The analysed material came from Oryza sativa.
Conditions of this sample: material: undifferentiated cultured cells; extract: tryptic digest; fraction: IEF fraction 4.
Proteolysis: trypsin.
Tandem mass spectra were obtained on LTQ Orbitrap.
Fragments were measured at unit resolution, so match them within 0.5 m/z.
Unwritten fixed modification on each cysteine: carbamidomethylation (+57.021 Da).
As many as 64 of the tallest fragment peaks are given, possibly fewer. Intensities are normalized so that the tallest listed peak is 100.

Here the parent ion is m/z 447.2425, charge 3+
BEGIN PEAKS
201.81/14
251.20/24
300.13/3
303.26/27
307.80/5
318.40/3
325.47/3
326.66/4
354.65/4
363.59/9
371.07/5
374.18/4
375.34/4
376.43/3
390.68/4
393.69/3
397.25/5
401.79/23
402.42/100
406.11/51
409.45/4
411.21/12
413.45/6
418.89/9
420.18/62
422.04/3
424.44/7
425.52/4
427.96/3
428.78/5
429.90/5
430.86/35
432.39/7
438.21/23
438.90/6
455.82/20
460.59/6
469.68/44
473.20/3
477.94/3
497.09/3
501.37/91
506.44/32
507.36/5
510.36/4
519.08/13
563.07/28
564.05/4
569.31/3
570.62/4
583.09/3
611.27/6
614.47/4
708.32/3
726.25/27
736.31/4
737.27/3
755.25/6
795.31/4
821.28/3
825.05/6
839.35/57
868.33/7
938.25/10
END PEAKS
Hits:
1) SIHSWDIVVQR (prob. 99%)
Modified residues: none | Elemental formula: C60H94N18O17 | Theoretical neutral mass: 1338.7044 Da | Backbone bonds with an ion: 5 of 10 | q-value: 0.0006 | Stretches of unproven order: S1-W5, Q10-R11
Interpreted peaks:
BEGIN PEAKS
201.81/14 = y3 2+
251.20/24 = y4 2+
300.13/3 = unassigned
303.26/27 = y2
307.80/5 = y5 2+
318.40/3 = unassigned
325.47/3 = unassigned
326.66/4 = unassigned
354.65/4 = unassigned
363.59/9 = b6 2+
371.07/5 = unassigned
374.18/4 = unassigned
375.34/4 = unassigned
376.43/3 = unassigned
390.68/4 = unassigned
393.69/3 = unassigned
397.25/5 = unassigned
401.79/23 = unassigned
402.42/100 = y3
406.11/51 = unassigned
409.45/4 = unassigned
411.21/12 = b7-H2O 2+
413.45/6 = unassigned
418.89/9 = unassigned
420.18/62 = b7 2+
422.04/3 = unassigned
424.44/7 = unassigned
425.52/4 = unassigned
427.96/3 = unassigned
428.78/5 = unassigned
429.90/5 = unassigned
430.86/35 = unassigned
432.39/7 = unassigned
438.21/23 = unassigned
438.90/6 = unassigned
455.82/20 = unassigned
460.59/6 = unassigned
469.68/44 = b8 2+
473.20/3 = unassigned
477.94/3 = unassigned
497.09/3 = unassigned
501.37/91 = y4
506.44/32 = unassigned
507.36/5 = unassigned
510.36/4 = unassigned
519.08/13 = b9 2+
563.07/28 = unassigned
564.05/4 = unassigned
569.31/3 = unassigned
570.62/4 = unassigned
583.09/3 = unassigned
611.27/6 = b5
614.47/4 = y5
708.32/3 = unassigned
726.25/27 = b6
736.31/4 = unassigned
737.27/3 = unassigned
755.25/6 = unassigned
795.31/4 = unassigned
821.28/3 = unassigned
825.05/6 = unassigned
839.35/57 = b7
868.33/7 = unassigned
938.25/10 = b8
END PEAKS